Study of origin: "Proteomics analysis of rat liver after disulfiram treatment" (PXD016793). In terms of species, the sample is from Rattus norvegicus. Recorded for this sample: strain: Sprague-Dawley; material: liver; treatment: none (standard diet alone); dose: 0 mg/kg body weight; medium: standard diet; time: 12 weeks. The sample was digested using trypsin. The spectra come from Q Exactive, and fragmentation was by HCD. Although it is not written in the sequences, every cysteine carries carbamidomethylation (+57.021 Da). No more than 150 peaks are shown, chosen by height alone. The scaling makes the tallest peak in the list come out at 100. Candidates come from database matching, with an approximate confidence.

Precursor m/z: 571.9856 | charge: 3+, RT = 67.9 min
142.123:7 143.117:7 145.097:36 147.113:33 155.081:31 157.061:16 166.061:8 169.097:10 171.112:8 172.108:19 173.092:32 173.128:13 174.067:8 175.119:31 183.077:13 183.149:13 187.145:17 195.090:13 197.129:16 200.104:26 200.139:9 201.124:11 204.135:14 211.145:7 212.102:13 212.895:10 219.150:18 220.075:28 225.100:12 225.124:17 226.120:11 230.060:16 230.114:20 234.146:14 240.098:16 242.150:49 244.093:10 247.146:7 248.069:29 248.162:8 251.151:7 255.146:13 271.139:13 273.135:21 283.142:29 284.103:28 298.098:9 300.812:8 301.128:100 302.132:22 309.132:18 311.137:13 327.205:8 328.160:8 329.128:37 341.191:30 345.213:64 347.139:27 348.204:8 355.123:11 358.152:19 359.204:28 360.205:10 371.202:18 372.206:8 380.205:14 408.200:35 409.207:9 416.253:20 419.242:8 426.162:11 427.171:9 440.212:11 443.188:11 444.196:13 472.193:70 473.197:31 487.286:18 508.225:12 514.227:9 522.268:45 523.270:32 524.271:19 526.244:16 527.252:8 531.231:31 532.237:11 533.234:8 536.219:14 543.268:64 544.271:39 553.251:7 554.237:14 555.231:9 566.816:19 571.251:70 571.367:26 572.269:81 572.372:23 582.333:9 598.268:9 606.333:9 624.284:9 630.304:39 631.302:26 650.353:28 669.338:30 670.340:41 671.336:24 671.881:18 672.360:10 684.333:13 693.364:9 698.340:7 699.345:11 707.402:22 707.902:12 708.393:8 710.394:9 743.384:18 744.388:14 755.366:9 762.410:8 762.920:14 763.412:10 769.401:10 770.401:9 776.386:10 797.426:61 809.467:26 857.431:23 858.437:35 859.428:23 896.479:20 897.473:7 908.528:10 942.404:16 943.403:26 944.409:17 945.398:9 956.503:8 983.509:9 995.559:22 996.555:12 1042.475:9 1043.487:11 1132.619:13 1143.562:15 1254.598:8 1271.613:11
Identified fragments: 147.113 -> y1 +K, 204.135 -> y2 +G, 341.191 -> y3 +H, 710.394 -> y6 +QQL, 809.467 -> y7 +V, 908.528 -> y8 +V, 995.559 -> y9 +S, 671.881 -> y12++ +PLH, 707.402 -> y13++ +A, 173.092 -> b2 +AT, 582.333 -> b6, 1132.619 -> b11, 566.816 -> b11++, 693.364 -> y6-NH3, 762.920 -> y14-NH3++, 155.081 -> b2-H2O, 283.142 -> b3-H2O, 145.097 -> a2, 707.902 -> y13++ isotope, 996.555 -> y9 isotope
Interpretation: ATQAPLHSVVQQLHGK (prob. 99%)
Chemical formula: C75H124N24O22 | Theoretical neutral mass: 1712.9322 Da | Intensity explained: 14% | Cleavages seen: 12 of 15 | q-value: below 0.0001 | Protein's organism: Rattus norvegicus | Order not shown by the fragments: A1-T2, P5-L6, Q12-L13
Another precursor seems to contribute: LQAQQDAVNIVCHSK (3+, m/z 570.96): 234.146 -> y2, 242.150 -> b2, 371.202 -> y3, 531.231 -> y4, 630.304 -> y5, 684.333 -> b6, 743.384 -> y6, 755.366 -> b7, 857.431 -> y7, 956.503 -> y8